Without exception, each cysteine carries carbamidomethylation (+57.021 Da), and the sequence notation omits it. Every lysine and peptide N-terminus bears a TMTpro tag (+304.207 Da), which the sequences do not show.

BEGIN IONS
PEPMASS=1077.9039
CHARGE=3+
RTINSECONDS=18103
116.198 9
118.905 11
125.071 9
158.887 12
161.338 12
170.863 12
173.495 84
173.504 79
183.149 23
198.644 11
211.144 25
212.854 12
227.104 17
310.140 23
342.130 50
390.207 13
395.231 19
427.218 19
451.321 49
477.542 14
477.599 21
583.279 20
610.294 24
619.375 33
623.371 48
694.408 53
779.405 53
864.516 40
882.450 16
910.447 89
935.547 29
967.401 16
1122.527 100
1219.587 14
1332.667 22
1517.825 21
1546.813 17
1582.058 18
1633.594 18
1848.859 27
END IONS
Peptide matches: {"SNICMPDPLLTPAPEDIQAGLAGDK": 0.99}
Calculated mass: 3230.6812 Da; Matched intensity: 61%; Source protein: Processing of 1, ribonuclease P/MRP family, (S. cerevisiae) (Pop1, Q8K205); Residues: 355-379; Neutral mass: 3230.690 Da
Interpreted peaks:
1122.527  b7
910.447  b5
779.405  b4
694.408  y4
342.130  PED internal
451.321  y1
623.371  y3
864.516  y6
619.375  b3
935.547  y7
211.144  PL internal
310.140  PDP internal
183.149  PL-28 internal
1332.667  b9
1517.825  y12
583.279  PEDIQ internal
227.104  PE internal
882.450  a5
1219.587  b8

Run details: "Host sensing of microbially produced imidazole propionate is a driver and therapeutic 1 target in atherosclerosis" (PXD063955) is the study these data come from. The sample derives from Mus musculus. The study tests whether the microbial metabolite imidazole propionate (ImP) drives atherosclerosis through the imidazoline-1 receptor in myeloid cells. Mouse bone marrow-derived macrophages and embryonic fibroblasts were treated in vitro with or without ImP (10 µM), with or without the receptor antagonist AGN192403, for 3 h, then analysed by proteomics and phosphoproteomics. Proteins were subjected to digestion with trypsin. Tandem mass spectra were obtained on Orbitrap Fusion by means of HCD fragmentation.